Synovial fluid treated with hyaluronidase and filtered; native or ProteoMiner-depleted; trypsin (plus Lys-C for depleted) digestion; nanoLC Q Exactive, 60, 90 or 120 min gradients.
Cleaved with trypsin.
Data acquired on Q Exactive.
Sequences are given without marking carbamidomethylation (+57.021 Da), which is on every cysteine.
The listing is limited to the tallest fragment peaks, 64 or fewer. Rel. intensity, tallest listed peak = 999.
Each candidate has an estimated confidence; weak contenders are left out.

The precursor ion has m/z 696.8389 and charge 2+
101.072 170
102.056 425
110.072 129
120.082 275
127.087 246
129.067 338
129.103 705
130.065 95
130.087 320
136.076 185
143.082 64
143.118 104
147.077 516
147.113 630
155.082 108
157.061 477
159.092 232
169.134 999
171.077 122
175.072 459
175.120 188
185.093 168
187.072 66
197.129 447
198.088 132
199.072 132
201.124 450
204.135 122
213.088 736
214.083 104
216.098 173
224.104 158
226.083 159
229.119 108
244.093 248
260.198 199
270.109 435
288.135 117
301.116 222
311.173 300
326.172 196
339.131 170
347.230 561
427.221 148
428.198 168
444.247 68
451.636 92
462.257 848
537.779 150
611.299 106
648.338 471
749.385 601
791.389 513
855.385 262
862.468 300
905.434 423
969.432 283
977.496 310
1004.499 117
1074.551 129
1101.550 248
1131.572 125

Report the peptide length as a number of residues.
It contains 13 residues.

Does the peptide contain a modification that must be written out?
Yes, specifically deamidation on N10.

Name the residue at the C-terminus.
K = lysine.

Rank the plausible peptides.
#1 SSSGPDLTWN(+0.98)SLK (0.99)

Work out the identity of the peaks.
y(1)-H2O 129.103; y(1)-NH3 130.087; a(2) 147.077; y(1) 147.113; b(2)-H2O 157.061; imm(W) 159.092; b(2) 175.072; b(3)-H2O 244.093; y(2) 260.198; internal-GPD 270.109; b(4)-H2O 301.116; internal-PDL 326.172; y(3) 347.230; internal-PDLT 427.221; y(4)-H2O 444.247; y(4) 462.257; y(9)++ 537.779; y(5) 648.338; y(6) 749.385; y(7) 862.468; y(8) 977.496; y(9) 1074.551; y(10) 1131.572

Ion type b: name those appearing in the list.
b2.

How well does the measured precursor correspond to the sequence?
The calculated m/z equals 696.8357; accordingly, the error equals +4.6 ppm.

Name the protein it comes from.
Transferrin (Q9TQW8), residues 9 to 21.

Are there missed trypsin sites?
None.